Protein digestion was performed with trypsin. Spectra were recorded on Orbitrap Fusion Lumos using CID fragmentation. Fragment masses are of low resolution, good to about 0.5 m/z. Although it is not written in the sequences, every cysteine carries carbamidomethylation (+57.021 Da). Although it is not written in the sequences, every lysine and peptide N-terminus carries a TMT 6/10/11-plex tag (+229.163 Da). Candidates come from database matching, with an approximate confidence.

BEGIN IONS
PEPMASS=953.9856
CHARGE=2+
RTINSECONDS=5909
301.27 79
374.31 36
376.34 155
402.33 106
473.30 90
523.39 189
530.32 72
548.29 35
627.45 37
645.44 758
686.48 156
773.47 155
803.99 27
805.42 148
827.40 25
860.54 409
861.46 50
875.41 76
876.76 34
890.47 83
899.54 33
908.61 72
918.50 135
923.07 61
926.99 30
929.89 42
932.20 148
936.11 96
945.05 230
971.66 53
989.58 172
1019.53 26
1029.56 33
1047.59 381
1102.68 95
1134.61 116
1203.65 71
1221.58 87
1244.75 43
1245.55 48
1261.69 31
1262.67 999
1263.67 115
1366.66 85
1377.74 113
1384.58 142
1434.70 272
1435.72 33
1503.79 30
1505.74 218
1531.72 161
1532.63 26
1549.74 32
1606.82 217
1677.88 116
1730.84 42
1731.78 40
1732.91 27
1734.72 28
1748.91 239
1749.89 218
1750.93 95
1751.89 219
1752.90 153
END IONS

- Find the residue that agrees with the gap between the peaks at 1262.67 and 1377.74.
  Gap: 115.07 | Match: aspartate (D) | Residue mass: 115.03

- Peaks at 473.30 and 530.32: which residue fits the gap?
  gap=57.02; residue=glycine (G); residue mass=57.02

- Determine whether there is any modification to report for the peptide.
  Modifications to report: none.

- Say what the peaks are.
  376.34 -> y_1 +K, 523.39 -> y_2 +F, 686.48 -> y_3 +Y, 773.47 -> y_4 +S, 860.54 -> y_5 +S, 989.58 -> y_6 +E, 1102.68 -> y_7 +L, 1262.67 -> y_8 +C, 1377.74 -> y_9 +D, 1434.70 -> y_10 +G, 1505.74 -> y_11 +A, 1606.82 -> y_12 +T, 803.99 -> y_12^2, 301.27 -> b_1 +A, 402.33 -> b_2 +T, 473.30 -> b_3 +A, 530.32 -> b_4 +G, 645.44 -> b_5 +D, 805.42 -> b_6 +C, 918.50 -> b_7 +L, 1047.59 -> b_8 +E, 1134.61 -> b_9 +S, 1221.58 -> b_10 +S, 1384.58 -> b_11 +Y, 1531.72 -> b_12 +F, 971.66 -> y_6-H2O, 1244.75 -> y_8-H2O, 627.45 -> b_5-H2O, 1029.56 -> b_8-H2O, 1203.65 -> b_10-H2O, 1366.66 -> b_11-H2O, 374.31 -> a_2, 890.47 -> a_7, 1019.53 -> a_8, 1503.79 -> a_12, 945.05 -> prec-H2O^2, 861.46 -> y_5 13C, 1263.67 -> y_8 13C, 1435.72 -> y_10 13C, 1532.63 -> b_12 13C

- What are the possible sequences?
  ATAGDCLESSYFK
Match probability: 0.99

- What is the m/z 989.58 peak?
  That peak, m/z 989.58, is y_6: the last 6 residues (ESSYFK), charge 1+.

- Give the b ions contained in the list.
  b1, b2, b3, b4, b5, b6, b7, b8, b9, b10, b11 and b12.

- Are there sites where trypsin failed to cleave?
  No, none.

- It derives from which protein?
  Cyclin-dependent kinase 10 (CDK10, Q15131), residues 312 to 324.